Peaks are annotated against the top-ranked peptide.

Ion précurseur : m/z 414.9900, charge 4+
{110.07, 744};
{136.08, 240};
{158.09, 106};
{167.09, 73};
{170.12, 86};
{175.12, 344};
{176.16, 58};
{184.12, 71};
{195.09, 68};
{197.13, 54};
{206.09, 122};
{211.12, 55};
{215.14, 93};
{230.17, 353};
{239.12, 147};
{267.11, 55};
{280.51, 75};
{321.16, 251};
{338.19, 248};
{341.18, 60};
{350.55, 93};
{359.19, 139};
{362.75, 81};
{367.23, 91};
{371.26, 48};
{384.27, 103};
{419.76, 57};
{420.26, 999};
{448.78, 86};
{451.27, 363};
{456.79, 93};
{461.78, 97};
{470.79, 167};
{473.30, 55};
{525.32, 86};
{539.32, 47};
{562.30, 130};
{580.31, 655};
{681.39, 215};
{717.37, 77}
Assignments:
175.12  y1 +R
338.19  y2 +Y
451.27  y3 +I
580.31  y4 +E
717.37  y5 +H
359.19  y5++
367.23  b1 +(tmt)-H
184.12  b1++
362.75  b2++ +K(tmt)
420.26  b3++ +D
280.51  b3+++
470.79  b4++ +T
539.32  b5++ +H
158.09  y1-NH3
321.16  y2-NH3
562.30  y4-H2O
461.78  b4-H2O++
211.12  TH-CO internal
239.12  TH internal
267.11  HE internal
473.30  K(tmt)D internal
110.07  imm. H
136.08  imm. Y
230.17  cleaved tag
Candidates, best first:
* (tmt)-HK(tmt)DTHEIYR | 99%
PTMs: a TMT 6/10/11-plex tag on the N-terminus and a TMT 6/10/11-plex tag on K2; Formula: C68[13C]8H119N19[15N]2O20; Calculated mass: 1655.9149 Da; Intensity explained: 80%; Cleavages seen: 8 of 8; From protein: Nitrilase/cyanide hydratase and apolipoprotein N-acyltransferase (Dhaf_0304, B8G0V2); Location: 328-336; Protein's organism: Desulfitobacterium hafniense; Neutral mass: 1655.931 Da; Order not fixed by the main ion series: none

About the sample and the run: Organism: Desulfitobacterium hafniense DCB-2. Sample details: strain: DCB-2; material: cells; extract: OFF-Gel peptide fraction; fraction: 10. Proteolytic enzyme: trypsin. Acquisition: HCD on Orbitrap Fusion Lumos.